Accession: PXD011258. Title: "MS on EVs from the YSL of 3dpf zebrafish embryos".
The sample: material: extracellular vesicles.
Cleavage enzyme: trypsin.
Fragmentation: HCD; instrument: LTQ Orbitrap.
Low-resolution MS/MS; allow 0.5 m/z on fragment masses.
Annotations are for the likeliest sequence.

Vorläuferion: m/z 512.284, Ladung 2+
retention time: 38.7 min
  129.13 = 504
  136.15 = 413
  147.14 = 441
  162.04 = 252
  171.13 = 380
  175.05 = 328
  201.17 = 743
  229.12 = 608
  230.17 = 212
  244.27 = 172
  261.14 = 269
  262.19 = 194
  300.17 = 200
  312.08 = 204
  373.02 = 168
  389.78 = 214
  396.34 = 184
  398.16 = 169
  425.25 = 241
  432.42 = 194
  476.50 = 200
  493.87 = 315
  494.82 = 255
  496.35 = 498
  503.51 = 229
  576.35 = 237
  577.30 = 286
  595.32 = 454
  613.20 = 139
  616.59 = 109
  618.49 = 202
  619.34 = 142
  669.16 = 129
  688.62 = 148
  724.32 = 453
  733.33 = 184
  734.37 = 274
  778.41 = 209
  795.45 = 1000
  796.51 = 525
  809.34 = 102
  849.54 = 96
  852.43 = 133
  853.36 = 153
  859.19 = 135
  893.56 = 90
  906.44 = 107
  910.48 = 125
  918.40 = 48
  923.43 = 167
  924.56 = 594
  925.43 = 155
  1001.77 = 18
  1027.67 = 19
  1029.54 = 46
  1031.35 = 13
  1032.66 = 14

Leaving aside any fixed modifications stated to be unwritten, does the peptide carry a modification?
No, none.

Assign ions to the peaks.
[(175.05, "y1"), (312.08, "y2"), (425.25, "y3"), (496.35, "y4"), (595.32, "y5"), (724.32, "y6"), (795.45, "y7"), (398.16, "y7^2"), (924.56, "y8"), (229.12, "b2"), (300.17, "b3"), (849.54, "b8"), (778.41, "y7-NH3"), (906.44, "y8-H2O"), (201.17, "a2"), (503.51, "p-H2O^2"), (796.51, "y7 isotope"), (925.43, "y8 isotope")]

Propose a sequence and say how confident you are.
VEAEVAIHR (0.99)